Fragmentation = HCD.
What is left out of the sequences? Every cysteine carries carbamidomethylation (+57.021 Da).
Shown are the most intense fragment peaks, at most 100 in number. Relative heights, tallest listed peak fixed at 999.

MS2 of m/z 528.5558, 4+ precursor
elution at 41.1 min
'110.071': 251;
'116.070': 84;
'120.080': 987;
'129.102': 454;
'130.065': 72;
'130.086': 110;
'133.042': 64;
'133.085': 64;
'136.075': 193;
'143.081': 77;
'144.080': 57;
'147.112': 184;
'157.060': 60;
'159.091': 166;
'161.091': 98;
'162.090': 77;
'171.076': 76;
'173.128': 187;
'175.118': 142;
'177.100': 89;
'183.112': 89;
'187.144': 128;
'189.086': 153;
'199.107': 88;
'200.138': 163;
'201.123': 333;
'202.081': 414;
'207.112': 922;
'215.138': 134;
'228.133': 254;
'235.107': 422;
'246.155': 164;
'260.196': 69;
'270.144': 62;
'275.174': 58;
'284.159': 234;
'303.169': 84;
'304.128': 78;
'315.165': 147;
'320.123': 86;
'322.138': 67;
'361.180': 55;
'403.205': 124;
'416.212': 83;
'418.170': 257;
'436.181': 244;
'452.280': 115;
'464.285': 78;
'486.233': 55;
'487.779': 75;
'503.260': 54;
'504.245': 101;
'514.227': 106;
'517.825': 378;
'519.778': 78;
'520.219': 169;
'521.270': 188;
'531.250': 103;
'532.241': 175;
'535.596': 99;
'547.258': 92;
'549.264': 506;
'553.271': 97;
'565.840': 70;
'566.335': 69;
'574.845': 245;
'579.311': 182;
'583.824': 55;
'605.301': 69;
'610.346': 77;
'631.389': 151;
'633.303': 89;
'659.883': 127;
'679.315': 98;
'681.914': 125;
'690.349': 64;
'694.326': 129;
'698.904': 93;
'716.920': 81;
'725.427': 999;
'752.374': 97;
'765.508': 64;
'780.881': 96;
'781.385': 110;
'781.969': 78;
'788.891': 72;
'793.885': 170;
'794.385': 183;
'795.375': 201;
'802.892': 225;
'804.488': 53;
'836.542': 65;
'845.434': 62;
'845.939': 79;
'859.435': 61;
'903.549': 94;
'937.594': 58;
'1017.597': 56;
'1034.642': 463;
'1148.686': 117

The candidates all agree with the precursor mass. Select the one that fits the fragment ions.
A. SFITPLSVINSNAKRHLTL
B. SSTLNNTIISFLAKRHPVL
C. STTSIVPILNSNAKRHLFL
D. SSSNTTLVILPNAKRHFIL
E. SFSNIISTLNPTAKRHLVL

Result: E, SFSNIISTLNPTAKRHLVL.

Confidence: 99%
Identified fragments: 110.071 immonium H; 120.080 immonium F; 161.091 internal-ST-CO; 171.076 internal-ST-H2O; 173.128 internal-IS-CO; 183.112 internal-IS-H2O; 187.144 internal-TL-CO; 189.086 internal-ST; 199.107 internal-PT; 200.138 internal-AK; 201.123 internal-IS; 202.081 internal-SN; 207.112 a2; 215.138 internal-TL; 228.133 internal-NI; 235.107 b2; 270.144 internal-PTA; 304.128 b3-H2O; 315.165 internal-SNI; 322.138 b3; 416.212 internal-STLN; 418.170 b4-H2O; 436.181 b4; 517.825 y9^2; 521.270 a5; 531.250 b5-H2O; 532.241 b5-NH3; 549.264 b5; 565.840 y10-H2O^2; 566.335 y10-NH3^2; 574.845 y10^2; 631.389 y11^2; 681.914 y12^2; 716.920 y13-NH3^2; 725.427 y13^2; 765.508 y6; 781.969 y14^2; 836.542 y7; 937.594 y8; 1034.642 y9; 1148.686 y10